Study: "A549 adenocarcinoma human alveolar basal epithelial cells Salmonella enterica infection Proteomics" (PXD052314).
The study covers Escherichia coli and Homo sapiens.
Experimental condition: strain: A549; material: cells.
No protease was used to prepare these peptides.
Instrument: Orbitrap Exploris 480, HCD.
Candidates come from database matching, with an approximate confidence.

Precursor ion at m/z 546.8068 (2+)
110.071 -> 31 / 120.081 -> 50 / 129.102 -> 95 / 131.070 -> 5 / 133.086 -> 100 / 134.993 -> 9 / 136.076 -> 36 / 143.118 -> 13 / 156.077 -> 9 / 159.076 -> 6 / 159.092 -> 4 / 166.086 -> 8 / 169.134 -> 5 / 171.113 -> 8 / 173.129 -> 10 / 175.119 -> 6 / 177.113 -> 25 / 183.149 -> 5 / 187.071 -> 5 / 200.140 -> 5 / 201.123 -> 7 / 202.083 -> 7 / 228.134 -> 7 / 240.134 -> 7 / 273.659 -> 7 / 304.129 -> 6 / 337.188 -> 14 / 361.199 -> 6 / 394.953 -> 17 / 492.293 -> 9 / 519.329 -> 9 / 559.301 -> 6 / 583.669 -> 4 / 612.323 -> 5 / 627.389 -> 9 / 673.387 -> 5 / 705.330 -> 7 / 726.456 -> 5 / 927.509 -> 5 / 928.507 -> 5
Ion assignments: y1 = 166.086, b2 = 171.113, b7 = 627.389, b8 = 726.456, b10 = 927.509, a2 = 143.118, imm. F = 120.081, b10 iso1 = 928.507
What it could be:
  GLAKSIGVSNF (90%)
Modified residues: none
Elemental formula: C49H81N13O15
Precursor mass error: +1.4 ppm
Bonds covered: 4 of 10
Neutral mass: 1091.599 Da
Stretches of unproven order: G1-L2, A3-G7, S9-N10